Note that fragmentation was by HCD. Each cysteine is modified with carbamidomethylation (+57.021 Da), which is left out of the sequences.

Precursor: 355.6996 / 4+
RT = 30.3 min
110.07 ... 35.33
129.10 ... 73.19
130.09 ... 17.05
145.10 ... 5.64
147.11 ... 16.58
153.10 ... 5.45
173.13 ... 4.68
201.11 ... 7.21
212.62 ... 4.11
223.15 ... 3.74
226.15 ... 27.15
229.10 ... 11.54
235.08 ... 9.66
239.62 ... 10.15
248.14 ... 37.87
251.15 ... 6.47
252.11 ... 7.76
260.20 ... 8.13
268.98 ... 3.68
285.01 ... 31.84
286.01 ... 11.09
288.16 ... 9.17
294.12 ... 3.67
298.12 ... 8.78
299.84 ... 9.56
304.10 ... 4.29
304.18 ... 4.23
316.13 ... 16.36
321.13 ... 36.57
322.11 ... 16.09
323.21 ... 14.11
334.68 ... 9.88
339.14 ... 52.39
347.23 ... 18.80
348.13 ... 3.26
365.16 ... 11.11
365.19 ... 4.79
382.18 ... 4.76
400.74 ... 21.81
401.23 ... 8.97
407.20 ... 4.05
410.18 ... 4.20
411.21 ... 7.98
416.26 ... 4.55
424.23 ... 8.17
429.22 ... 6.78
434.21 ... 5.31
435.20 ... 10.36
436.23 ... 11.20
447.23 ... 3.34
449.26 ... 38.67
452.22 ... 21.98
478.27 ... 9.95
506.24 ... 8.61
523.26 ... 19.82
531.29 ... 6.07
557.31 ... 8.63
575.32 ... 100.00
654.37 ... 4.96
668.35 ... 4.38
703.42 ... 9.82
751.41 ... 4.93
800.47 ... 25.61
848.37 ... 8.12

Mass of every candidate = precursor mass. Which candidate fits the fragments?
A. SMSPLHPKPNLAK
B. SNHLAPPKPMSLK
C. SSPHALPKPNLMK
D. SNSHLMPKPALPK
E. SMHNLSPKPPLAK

Answer B: SNHLAPPKPMSLK. Totals of matched b and y ions: 1 for A, 14 for B, 1 for C, 1 for D and 1 for E.

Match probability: 0.99
Fragment assignments: imm. H 110.07, y1-18 129.10, y1-17 130.09, y1 147.11, int PM-28 201.11, int HL-28 223.15, int PK 226.15, int PM 229.10, int HL 251.15, int NH 252.11, y2 260.20, y5^2 288.16, int PMS-18 298.12, y8^3 299.84, int PMS 316.13, b3-18 321.13, b3-17 322.11, int PPK 323.21, b3 339.14, y3 347.23, int NHL 365.19, y7^2 400.74, a4 424.23, int PMSL 429.22, b4-18 434.21, b4-17 435.20, y8^2 449.26, b4 452.22, y4 478.27, b5-17 506.24, b5 523.26, y5-18 557.31, y5 575.32, int PKPMSL 654.37, y6 703.42, y7 800.47